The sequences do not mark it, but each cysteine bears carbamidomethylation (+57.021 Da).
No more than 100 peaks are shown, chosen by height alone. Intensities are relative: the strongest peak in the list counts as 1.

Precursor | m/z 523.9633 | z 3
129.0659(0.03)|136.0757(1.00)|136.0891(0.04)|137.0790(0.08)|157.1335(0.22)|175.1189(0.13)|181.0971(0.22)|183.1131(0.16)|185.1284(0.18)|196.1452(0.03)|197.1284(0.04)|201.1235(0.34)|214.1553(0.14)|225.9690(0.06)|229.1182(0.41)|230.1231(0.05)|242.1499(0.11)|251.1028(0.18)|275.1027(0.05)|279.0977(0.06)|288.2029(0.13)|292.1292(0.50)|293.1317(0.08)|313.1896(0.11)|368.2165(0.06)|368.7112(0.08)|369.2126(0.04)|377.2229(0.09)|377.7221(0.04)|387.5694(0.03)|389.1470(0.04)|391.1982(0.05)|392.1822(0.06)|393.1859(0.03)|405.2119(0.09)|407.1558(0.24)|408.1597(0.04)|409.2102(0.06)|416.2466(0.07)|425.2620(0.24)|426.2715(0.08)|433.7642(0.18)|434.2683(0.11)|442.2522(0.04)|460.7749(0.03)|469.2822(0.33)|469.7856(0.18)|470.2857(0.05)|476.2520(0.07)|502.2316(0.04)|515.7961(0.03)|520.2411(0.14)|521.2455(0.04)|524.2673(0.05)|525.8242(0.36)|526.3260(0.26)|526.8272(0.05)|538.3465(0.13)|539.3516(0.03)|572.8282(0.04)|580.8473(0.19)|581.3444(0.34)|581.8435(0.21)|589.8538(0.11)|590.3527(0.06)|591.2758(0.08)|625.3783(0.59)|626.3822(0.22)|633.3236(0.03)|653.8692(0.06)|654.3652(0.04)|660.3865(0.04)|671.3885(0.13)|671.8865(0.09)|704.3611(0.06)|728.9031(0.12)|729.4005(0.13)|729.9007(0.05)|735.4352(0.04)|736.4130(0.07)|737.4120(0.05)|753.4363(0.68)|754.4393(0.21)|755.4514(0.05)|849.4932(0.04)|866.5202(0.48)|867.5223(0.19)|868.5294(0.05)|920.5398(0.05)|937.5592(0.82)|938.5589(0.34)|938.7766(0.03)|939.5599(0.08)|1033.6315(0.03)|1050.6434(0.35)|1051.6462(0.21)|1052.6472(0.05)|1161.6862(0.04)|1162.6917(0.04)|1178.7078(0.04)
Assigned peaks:
175.1189  y1
288.2029  y2
425.2620  y3
538.3465  y4
625.3783  y5
313.1896  y5 2+
753.4363  y6
377.2229  y6 2+
866.5202  y7
433.7642  y7 2+
937.5592  y8
469.2822  y8 2+
1050.6434  y9
525.8242  y9 2+
1178.7078  y10
589.8538  y10 2+
671.3885  y11 2+
728.9031  y12 2+
229.1182  b2
392.1822  b3
520.2411  b4
633.3236  b5
704.3611  b6
736.4130  y6-NH3
368.2165  y6-H2O 2+
368.7112  y6-NH3 2+
849.4932  y7-NH3
920.5398  y8-NH3
580.8473  y10-H2O 2+
581.3444  y10-NH3 2+
502.2316  b4-H2O
201.1235  a2
157.1335  internal IA-CO
185.1284  internal IA
214.1553  internal QI-CO
242.1499  internal QI
251.1028  internal DY-CO
279.0977  internal DY
292.1292  internal YQ
405.2119  internal YQI
407.1558  internal DYQ
426.2715  internal QIAL
476.2520  internal YQIA
136.0757  imm. Y
137.0790  imm. Y M+1
230.1231  b2 M+1
293.1317  internal YQ M+1
369.2126  y6-NH3 2+ M+1
377.7221  y6 2+ M+1
393.1859  b3 M+1
408.1597  internal DYQ M+1
434.2683  y7 2+ M+1
469.7856  y8 2+ M+1
470.2857  y8 2+ M+2
521.2455  b4 M+1
526.3260  y9 2+ M+1
526.8272  y9 2+ M+2
539.3516  y4 M+1
581.8435  y10-NH3 2+ M+1
590.3527  y10 2+ M+1
626.3822  y5 M+1
671.8865  y11 2+ M+1
729.4005  y12 2+ M+1
729.9007  y12 2+ M+2
737.4120  y6-NH3 M+1
754.4393  y6 M+1
867.5223  y7 M+1
868.5294  y7 M+2
938.5589  y8 M+1
939.5599  y8 M+2
1051.6462  y9 M+1
1052.6472  y9 M+2
Plausible peptides:
- LDYQIALQSLHLR, probability 0.99
PTMs: none; Elemental formula: C71H116N20O20; Explained intensity: 90%; Bond coverage: 12 of 12; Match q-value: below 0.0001; Measured neutral mass: 1568.868 Da

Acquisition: Sample source (organism): Scophthalmus maximus. Recorded for this sample: material: liver lipid droplets; time: 48 hours post-injection; treatment: PBS injection (control). The proteins had been digested by trypsin. Instrument used: Q Exactive HF. Fragmentation used: HCD.